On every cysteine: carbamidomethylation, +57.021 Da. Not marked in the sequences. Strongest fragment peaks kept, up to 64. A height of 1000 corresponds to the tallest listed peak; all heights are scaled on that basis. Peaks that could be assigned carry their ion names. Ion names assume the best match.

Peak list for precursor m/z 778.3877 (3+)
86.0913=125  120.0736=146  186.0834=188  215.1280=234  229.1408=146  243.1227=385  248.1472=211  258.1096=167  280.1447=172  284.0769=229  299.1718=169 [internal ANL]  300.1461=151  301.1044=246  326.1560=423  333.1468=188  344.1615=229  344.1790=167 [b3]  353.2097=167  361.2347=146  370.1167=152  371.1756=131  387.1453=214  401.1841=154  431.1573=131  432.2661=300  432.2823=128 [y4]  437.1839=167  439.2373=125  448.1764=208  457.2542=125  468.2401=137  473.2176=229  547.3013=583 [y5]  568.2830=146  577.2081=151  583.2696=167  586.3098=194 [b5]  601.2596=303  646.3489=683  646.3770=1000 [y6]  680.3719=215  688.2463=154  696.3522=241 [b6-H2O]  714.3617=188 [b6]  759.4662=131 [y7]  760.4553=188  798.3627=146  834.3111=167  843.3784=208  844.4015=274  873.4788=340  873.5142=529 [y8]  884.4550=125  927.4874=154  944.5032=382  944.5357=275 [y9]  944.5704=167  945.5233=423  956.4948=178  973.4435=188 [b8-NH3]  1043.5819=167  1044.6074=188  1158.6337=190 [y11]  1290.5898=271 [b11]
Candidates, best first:
#1 IETIEQEFGQDVANLVDALTK, probability 0.99
Mods: none
Monoisotopic mass: 2332.1798 Da
Mass error: -16.5 ppm
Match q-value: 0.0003
Neutral mass: 2332.141 Da

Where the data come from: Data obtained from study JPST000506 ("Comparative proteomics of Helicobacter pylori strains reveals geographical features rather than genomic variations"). Recorded for this sample: organism: Helicobacter pylori. Protease for the digest: trypsin.